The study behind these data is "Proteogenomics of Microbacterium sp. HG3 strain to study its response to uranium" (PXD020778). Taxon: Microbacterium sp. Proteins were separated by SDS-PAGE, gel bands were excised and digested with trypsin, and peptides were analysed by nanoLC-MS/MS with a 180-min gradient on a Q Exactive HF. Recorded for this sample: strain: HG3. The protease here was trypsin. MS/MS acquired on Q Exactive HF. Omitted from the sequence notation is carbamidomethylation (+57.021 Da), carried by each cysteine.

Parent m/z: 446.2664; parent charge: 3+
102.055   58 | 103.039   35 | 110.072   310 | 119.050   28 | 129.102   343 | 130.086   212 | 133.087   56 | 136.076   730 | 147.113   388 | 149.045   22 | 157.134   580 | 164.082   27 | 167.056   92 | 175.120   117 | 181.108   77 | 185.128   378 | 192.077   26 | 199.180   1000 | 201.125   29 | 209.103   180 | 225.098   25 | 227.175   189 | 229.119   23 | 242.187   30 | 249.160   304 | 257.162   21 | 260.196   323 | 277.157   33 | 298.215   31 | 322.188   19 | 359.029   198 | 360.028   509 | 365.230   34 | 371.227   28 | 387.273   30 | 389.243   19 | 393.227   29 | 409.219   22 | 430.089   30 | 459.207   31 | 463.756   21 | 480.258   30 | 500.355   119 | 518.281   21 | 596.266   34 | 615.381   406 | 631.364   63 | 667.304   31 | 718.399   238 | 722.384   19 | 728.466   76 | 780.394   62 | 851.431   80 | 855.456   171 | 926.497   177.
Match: LLAIAHSLEELK
Confidence: confident
Other candidates: none
Elemental formula: C61H105N15O18 | Monoisotopic mass: 1335.7762 Da | Mass error: +0.9 ppm | Bond coverage: 10 of 11 | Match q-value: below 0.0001
Fragment ions: 147.113 y1; 260.196 y2; 389.243 y3; 518.281 y4; 631.364 y5; 718.399 y6; 855.456 y7; 926.497 y8; 463.756 y8(2+); 227.175 b2; 298.215 b3; 129.102 y1-18; 130.086 y1-17; 242.187 y2-18; 371.227 y3-18; 199.180 a2; 322.188 internal IAH; 393.227 internal AIAH; 409.219 internal IAHS; 459.207 internal SLEE; 102.055 E immonium; 110.072 H immonium
Looks chimeric with: YLDLIVR, 2+, precursor 446.27. Ions: 175.120 y1; 277.157 b2; 387.273 y3; 500.355 y4; 615.381 y5; 728.466 y6